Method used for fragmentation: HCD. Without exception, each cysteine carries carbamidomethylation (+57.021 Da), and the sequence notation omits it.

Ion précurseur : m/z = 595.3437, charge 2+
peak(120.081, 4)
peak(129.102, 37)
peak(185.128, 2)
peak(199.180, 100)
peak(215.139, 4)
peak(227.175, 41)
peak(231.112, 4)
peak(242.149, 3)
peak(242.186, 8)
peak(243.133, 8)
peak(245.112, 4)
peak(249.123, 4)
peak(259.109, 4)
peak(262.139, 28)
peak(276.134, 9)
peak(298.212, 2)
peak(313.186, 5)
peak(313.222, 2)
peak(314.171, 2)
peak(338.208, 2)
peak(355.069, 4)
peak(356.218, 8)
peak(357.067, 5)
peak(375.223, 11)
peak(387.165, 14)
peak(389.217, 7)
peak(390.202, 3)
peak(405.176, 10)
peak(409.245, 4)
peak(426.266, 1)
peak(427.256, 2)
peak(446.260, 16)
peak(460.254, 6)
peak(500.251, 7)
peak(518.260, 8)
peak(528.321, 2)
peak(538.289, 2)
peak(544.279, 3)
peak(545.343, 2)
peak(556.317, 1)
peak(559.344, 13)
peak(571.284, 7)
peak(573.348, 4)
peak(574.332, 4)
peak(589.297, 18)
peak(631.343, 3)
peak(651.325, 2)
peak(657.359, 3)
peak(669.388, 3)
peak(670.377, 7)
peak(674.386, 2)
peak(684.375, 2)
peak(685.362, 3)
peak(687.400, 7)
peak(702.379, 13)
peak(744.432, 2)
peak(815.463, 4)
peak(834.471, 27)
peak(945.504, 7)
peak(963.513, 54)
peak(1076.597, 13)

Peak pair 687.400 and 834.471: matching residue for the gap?
The separation is 147.071, consistent with phenylalanine (F) at residue mass 147.068.

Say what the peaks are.
a2 = 199.18 | y8 = 963.51 | b2 = 227.18 | y2 = 262.14 | y7 = 834.47 | y4 = 446.26 | int. EFQ-H2O = 387.17 | y9 = 1076.60 | y5 = 559.34 | y3 = 375.22 | int. EFQ = 405.18 | int. FQ = 276.13 | int. LK = 242.19 | int. LE = 243.13 | int. LEFQ = 518.26 | b3 = 356.22 | y6 = 687.40 | y8-H2O = 945.50 | int. FQL = 389.22 | y6-NH3 = 670.38 | int. FQLA = 460.25 | int. QLA = 313.19 | int. LE-CO = 215.14 | y2-NH3 = 245.11 | imm F = 120.08 | b7 = 815.46 | y6-H2O = 669.39 | int. LEF = 390.20 | int. QL = 242.15 | b5 = 631.34 | int. LAL = 298.21 | int. LA = 185.13 | b6 = 744.43 | b3-H2O = 338.21 | int. ALK = 313.22

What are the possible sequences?
LLEFQLALKD
Certainty: confident, 99%
Other contenders: none in contention

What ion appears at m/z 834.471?
m/z 834.471 corresponds to y7, i.e. the last 7 residues (FQLALKD), charge 1+.

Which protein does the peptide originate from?
Stress-induced-phosphoprotein 1 (STIP1, P31948), residues 407 to 416.

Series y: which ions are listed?
y2, y3, y4, y5, y6, y7, y8 and y9.